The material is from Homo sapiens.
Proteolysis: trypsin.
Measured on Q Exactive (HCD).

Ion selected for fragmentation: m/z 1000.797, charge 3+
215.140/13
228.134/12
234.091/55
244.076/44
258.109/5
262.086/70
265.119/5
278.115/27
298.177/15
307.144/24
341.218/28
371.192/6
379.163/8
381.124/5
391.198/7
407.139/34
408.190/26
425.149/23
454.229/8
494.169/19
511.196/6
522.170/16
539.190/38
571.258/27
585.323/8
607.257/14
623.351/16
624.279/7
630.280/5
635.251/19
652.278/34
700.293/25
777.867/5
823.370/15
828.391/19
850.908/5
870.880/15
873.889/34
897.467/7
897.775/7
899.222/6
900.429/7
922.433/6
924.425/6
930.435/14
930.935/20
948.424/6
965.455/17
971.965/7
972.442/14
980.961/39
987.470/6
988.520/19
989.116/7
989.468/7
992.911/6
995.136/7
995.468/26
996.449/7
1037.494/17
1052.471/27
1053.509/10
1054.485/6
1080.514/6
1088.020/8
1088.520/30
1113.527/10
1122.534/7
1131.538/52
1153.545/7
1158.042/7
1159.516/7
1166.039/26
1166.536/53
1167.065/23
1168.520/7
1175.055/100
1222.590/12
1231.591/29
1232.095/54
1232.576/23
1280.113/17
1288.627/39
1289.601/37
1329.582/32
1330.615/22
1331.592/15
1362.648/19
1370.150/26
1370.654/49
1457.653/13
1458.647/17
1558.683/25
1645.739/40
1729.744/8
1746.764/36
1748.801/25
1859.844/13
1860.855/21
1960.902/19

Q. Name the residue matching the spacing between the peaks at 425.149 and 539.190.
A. The gap equals 114.041 and corresponds to asparagine (N), which has a residue mass of 114.043.

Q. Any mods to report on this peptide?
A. Affirmative: carbamidomethylation on C1 and carbamidomethylation on C24.

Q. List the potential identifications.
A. C[+57.0215]TYNLSSTLTLTSTQYNSHKEYTC[+57.0215]K, very high

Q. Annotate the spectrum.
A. {"y2+": 307.144, "y3+": 408.190, "y4+": 571.258, "y5+": 700.293, "y6+": 828.391, "y7+": 965.455, "y8+": 1052.471, "y9+": 1166.536, "y10+": 1329.582, "y11+": 1457.653, "y12+": 1558.683, "y13+": 1645.739, "y13++": 823.370, "y14+": 1746.764, "y14++": 873.889, "y15+": 1859.844, "y15++": 930.435, "y16+": 1960.902, "y16++": 980.961, "y17++": 1037.494, "y18++": 1088.020, "y19++": 1131.538, "y20++": 1175.055, "y21++": 1231.591, "y22++": 1288.627, "y23++": 1370.150, "b2+": 262.086, "b3+": 425.149, "b4+": 539.190, "b5+": 652.278, "y7-NH3+": 948.424, "y14-NH3+": 1729.744, "y16-H2O++": 971.965, "y16-NH3++": 972.442, "y19-H2O++": 1122.534, "y20-H2O++": 1166.039, "y21-H2O++": 1222.590, "y22-NH3++": 1280.113, "b2-H2O+": 244.076, "b3-H2O+": 407.139, "b4-NH3+": 522.170, "b5-NH3+": 635.251, "a2+": 234.091, "a4+": 511.196, "a5+": 624.279, "prec-NH3+++": 995.136, "int TL": 215.140, "int NL": 228.134, "int TY": 265.119, "int YN": 278.115, "int TYN": 379.163, "int YNL": 391.198, "y15++ isotope": 930.935, "y21++ isotope": 1232.095, "y23++ isotope": 1370.654, "y11+ isotope": 1458.647, "y15+ isotope": 1860.855}